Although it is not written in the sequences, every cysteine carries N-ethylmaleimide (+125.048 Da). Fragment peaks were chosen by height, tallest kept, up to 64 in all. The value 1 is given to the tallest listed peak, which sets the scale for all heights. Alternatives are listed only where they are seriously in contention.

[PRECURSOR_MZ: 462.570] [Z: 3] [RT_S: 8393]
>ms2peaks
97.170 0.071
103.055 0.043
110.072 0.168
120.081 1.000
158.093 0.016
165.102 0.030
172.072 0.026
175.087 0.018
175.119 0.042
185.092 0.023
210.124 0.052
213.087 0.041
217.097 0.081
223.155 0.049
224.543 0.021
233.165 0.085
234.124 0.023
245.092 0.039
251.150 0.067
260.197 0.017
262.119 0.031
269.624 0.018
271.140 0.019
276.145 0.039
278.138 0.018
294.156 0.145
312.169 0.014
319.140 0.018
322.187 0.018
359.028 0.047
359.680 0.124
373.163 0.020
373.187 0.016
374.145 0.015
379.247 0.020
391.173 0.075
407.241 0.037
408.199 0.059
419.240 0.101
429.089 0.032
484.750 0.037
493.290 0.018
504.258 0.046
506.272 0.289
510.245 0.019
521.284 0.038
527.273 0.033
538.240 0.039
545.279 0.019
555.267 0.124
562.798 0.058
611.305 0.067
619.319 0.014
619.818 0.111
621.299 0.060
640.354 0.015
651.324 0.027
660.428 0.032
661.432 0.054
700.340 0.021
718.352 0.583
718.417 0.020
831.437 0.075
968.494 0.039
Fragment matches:
* 175.119 = y1 +R
* 322.187 = y2 +F
* 419.240 = y3 +P
* 210.124 = y3^2
* 506.272 = y4 +S
* 621.299 = y5 +D
* 718.352 = y6 +P
* 359.680 = y6^2
* 831.437 = y7 +I
* 968.494 = y8 +H
* 484.750 = y8^2
* 562.798 = y10^2 +GV
* 619.818 = y11^2 +N
* 262.119 = b2 +FN
* 319.140 = b3 +G
* 555.267 = b5 +VH
* 278.138 = b5^2
* 158.093 = y1-NH3
* 700.340 = y6-H2O
* 611.305 = y11-NH3^2
* 245.092 = b2-NH3
* 538.240 = b5-NH3
* 269.624 = b5-NH3^2
* 651.324 = b6-NH3
* 234.124 = a2
* 527.273 = a5
* 172.072 = int NG
* 185.092 = int SP
* 213.087 = int PD
* 223.155 = int HI-CO
* 251.150 = int HI
* 271.140 = int NGV
* 294.156 = int GVH
* 407.241 = int GVHI
* 408.199 = int NGVH
* 110.072 = Imm-H
* 120.081 = Imm-F
Proposed sequence: FNGVHIPDSPFR
How sure: 99%
Monoisotopic mass: 1384.6888 Da | Explained intensity: 80% | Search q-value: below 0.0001 | Measured neutral mass: 1384.688 Da | Stretches of unproven order: none

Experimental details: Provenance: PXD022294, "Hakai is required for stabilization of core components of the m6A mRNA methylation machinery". The sample analysed here came from Drosophila melanogaster. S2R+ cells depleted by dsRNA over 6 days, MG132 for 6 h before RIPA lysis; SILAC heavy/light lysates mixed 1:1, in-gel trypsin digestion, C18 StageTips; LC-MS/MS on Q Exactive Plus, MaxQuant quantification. Experimental condition: strain: S2R+; material: cells; genotype: control knockdown (lacZ dsRNA). Digestion protease: trypsin. Peptides were fragmented with HCD and the spectra were recorded on Q Exactive Plus.